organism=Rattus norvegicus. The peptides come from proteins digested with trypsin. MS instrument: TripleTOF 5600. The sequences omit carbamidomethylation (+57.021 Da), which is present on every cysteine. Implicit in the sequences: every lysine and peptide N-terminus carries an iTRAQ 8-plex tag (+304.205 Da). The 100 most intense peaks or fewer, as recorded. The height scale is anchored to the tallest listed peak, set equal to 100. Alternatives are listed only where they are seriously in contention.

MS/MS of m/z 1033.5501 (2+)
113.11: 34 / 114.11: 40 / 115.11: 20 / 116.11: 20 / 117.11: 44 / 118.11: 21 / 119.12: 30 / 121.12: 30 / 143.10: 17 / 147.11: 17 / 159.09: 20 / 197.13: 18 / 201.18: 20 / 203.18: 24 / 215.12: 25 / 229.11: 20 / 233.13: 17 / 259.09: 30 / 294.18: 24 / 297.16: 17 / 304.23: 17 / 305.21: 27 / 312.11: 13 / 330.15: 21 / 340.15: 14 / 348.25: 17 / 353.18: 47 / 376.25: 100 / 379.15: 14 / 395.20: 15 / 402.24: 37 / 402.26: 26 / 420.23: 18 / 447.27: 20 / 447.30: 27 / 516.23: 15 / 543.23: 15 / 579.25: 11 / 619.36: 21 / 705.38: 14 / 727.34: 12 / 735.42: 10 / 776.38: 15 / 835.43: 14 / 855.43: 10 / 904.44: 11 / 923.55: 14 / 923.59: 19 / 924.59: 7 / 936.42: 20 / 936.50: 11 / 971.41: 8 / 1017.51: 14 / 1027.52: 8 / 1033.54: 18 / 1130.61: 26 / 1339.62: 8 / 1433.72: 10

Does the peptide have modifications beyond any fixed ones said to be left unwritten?
No modification to report.

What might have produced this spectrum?
  AAWTSDIIQCVDNIR [0.99]

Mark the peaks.
y3: 402.24
y6: 776.38
y7: 904.44
y8: 1017.51
y9: 1130.61
y12: 1433.72
b1: 376.25
b6: 936.50
a1: 348.25
p++: 1033.54
imm. W: 159.09
reporter ion: 113.11
reporter ion: 114.11
reporter ion: 115.11
reporter ion: 116.11
reporter ion: 117.11
reporter ion: 118.11
reporter ion: 119.12
reporter ion: 121.12

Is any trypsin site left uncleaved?
The peptide contains none.